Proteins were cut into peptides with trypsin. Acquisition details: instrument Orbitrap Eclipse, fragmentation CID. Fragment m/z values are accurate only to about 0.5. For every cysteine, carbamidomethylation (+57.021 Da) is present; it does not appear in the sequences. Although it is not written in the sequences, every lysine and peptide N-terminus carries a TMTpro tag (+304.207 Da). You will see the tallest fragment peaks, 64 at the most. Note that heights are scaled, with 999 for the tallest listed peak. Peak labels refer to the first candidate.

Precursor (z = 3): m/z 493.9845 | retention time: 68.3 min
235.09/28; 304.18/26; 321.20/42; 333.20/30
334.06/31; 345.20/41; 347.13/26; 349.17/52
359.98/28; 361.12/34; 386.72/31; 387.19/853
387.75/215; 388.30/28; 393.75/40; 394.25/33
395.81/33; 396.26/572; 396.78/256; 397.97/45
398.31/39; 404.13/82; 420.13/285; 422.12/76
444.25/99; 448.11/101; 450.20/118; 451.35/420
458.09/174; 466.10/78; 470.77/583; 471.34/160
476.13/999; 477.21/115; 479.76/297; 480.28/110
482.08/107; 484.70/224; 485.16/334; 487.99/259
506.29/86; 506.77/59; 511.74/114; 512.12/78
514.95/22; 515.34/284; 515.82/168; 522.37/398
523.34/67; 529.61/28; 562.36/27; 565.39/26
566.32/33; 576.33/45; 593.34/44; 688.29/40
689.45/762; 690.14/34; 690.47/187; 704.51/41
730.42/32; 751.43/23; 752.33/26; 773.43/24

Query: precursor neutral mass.
Neutral mass: 1478.932 Da; formula: (m/z − 1.00728) × 3.

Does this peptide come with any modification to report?
Modifications to report: none.

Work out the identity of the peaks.
689.45 = b4; 470.77 = b7-H2O 2+; 396.26 = y5 2+; 451.35 = y1; 522.37 = y2; 479.76 = b7 2+; 515.34 = b8 2+; 487.99 = precursor-H2O 3+; 506.29 = b8-H2O 2+; 523.34 = y2 iso1; 593.34 = y3

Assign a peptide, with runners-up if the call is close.
ITGIPTAAK [0.99]

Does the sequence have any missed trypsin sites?
No.